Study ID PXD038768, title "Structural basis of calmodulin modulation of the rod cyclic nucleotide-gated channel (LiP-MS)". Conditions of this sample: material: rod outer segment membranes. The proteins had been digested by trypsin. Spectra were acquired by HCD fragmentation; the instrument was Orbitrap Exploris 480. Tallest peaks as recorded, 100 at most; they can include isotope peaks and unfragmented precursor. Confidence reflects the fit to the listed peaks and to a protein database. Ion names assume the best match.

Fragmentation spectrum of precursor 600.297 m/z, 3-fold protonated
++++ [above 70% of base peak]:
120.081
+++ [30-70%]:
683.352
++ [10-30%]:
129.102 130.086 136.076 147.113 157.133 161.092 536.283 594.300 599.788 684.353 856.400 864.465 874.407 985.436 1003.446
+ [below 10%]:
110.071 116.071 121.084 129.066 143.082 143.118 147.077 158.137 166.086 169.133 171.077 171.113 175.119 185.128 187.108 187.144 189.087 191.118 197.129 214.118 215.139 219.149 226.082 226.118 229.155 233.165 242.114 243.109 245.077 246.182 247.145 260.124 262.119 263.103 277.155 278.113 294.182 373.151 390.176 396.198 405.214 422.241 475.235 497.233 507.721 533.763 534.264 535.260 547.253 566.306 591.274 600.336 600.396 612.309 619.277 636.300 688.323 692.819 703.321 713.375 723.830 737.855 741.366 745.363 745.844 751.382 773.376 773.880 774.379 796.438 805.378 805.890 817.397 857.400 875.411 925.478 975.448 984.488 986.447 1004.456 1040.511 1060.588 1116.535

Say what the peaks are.
147.113	y1
294.182	y2
422.241	y3
536.283	y4
683.352	y5
796.438	y6
925.478	y7
1040.511	y8
612.309	b5
874.407	b7
1003.446	b8
1116.535	b9
129.102	y1-H2O
130.086	y1-NH3
277.155	y2-NH3
405.214	y3-NH3
636.300	y10-NH3^2
396.198	b3-H2O
741.366	b6-H2O
856.400	b7-H2O
985.436	b8-H2O
975.448	a8
243.109	internal NQ
245.077	internal DE
262.119	internal FN
263.103	internal FD
390.176	internal FNQ
120.081	immonium F
121.084	immonium F 13C
684.353	y5 13C
857.400	b7-H2O 13C
875.411	b7 13C
986.447	b8-H2O 13C
1004.456	b8 13C

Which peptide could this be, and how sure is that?
EQRPTFDEIFNQFK
Conf.: 0.99